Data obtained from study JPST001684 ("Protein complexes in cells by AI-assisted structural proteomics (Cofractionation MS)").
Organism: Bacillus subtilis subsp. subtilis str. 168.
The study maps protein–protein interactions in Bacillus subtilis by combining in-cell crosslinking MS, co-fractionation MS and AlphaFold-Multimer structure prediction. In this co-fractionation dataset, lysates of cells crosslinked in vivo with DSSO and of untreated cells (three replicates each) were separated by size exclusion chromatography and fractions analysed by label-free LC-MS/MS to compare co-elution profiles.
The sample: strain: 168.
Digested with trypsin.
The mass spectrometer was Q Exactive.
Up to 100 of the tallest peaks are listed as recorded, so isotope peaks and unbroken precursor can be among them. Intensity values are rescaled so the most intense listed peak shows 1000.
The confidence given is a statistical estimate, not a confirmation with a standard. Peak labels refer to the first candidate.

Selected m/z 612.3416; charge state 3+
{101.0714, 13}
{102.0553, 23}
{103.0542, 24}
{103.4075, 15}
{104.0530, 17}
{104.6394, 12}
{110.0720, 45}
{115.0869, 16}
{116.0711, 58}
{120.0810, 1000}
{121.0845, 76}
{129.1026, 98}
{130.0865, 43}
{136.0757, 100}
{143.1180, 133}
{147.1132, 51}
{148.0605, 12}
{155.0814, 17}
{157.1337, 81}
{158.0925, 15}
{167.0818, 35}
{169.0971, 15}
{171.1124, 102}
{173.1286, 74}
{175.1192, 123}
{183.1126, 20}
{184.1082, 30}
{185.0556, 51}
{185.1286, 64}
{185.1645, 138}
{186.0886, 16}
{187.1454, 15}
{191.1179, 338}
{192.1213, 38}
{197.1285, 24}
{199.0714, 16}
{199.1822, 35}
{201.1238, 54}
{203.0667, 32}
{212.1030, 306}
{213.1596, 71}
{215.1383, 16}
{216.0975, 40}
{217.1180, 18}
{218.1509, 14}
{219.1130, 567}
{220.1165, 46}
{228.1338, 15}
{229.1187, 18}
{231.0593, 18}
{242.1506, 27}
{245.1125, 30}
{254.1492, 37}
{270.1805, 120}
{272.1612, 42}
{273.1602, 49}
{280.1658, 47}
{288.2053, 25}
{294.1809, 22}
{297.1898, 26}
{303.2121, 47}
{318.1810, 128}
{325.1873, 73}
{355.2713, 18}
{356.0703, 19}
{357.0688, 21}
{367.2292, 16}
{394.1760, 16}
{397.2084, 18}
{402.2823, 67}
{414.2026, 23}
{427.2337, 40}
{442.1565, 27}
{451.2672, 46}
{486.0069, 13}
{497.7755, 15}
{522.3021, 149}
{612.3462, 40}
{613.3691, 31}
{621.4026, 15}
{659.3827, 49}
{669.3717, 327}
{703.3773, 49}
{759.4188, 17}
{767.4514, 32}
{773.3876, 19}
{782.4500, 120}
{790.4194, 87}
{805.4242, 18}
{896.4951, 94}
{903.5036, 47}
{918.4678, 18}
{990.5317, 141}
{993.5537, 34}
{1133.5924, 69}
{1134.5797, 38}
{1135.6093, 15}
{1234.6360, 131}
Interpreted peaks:
147.1132	y1
303.2121	y2
402.2823	y3
659.3827	y5
790.4194	y6
903.5036	y7
990.5317	y8
1133.5924	y9
1234.6360	y10
759.4188	y13 2+
219.1130	b2
318.1810	b3
129.1026	y1-H2O
130.0865	y1-NH3
773.3876	y6-NH3
191.1179	a2
143.1180	int. AV-CO
171.1124	int. AV
173.1286	int. SL-CO
183.1126	int. SL-H2O
185.1645	int. VL-CO
187.1454	int. LT-CO
197.1285	int. LT-H2O
201.1238	int. SL
213.1596	int. VL
215.1383	int. LT
217.1180	int. TE(me)-CO
229.1187	int. EV
245.1125	int. TE(me)
254.1492	int. GLT-H2O
270.1805	int. VLG
272.1612	int. GLT
101.0714	immonium Q
102.0553	immonium E
104.0530	immonium M
120.0810	immonium F
121.0845	immonium F iso1
192.1213	a2 iso1
220.1165	b2 iso1
Best match: FAVLGLTE(me)SLMQEVRK
Conf.: 90%
Formula: C82H139N21O24S
Calculated monoisotopic mass: 1834.0023 Da
Share of listed intensity explained: 60%
Backbone bonds with an ion: 11 of 15
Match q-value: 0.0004
Source protein: Uncharacterized oxidoreductase YoxD (yoxD, P14802)
Protein positions: 160-175
Protein's organism: Bacillus subtilis
Order not fixed by the main ion series: F1-A2, L4-L6, Q12-E13